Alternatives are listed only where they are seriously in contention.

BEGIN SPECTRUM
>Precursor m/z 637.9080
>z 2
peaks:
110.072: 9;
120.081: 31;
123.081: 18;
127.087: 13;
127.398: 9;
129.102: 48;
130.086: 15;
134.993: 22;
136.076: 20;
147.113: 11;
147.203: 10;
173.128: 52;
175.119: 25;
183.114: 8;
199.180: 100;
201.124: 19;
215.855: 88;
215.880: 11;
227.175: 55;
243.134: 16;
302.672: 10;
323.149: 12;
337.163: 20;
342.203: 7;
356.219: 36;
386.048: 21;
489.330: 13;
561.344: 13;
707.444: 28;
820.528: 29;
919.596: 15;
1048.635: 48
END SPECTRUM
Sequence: ILEVLAFKTLK
Certainty: confident, 99%
Other possibilities: none found
Formula: C62H107N13O15
Monoisotopic mass: 1273.8010 Da
Cleavages seen: 5 of 10
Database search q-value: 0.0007
Protein match: RRM domain-containing protein (LOC100841222, I1HLM8)
Position in protein: 51-61
Measured neutral mass: 1273.801 Da
Residues the ladder does not order: A6-L10
Identified fragments: 147.113: y1, 707.444: y6, 820.528: y7, 919.596: y8, 1048.635: y9, 227.175: b2, 356.219: b3, 129.102: y1-H2O, 130.086: y1-NH3, 199.180: a2, 243.134: int(LE), 342.203: int(LEV), 120.081: F immonium

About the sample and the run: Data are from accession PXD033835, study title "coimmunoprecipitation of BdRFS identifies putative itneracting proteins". Material from Brachypodium distachyon was analysed. Digest: trypsin. Mass spectrometer: Q Exactive HF. Peaks come from MaxQuant's processed lists, in which most multiply charged fragments are given as 1+.